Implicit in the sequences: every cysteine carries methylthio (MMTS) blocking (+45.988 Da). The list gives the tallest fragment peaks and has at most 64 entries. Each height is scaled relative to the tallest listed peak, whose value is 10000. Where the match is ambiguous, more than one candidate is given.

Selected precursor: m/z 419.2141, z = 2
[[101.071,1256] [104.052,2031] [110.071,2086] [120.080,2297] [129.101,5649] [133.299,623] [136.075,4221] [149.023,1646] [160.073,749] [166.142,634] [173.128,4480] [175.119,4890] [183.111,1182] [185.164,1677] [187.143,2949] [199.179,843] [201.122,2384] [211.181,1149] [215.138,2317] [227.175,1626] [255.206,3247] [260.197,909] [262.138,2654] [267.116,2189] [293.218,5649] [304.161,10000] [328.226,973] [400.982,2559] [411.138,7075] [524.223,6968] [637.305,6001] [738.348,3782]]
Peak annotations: y2 at 262.138, y3 at 411.138, y4 at 524.223, y5 at 637.305, y6 at 738.348, b2 at 201.122, y1-H2O at 129.101, b2-H2O at 183.111, a2 at 173.128
Putative peptide: VTILCDK
Confidence in the match: high
Runners-up: none close
Modified residues: only the fixed ones | Calculated mass: 836.4136 Da | Mass error: +0.1 ppm | Backbone bonds with an ion: 5 of 6 | Observed mass: 836.414 Da | Order taken from the database: D6-K7

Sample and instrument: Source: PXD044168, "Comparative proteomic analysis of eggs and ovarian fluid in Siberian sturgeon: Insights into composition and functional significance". The sample was sourced from Acipenser baerii. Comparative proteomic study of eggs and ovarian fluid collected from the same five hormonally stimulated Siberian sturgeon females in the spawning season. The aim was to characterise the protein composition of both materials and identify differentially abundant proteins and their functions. Digestion of the proteins employed trypsin. The experiment used Orbitrap Exploris 480 as its mass spectrometer.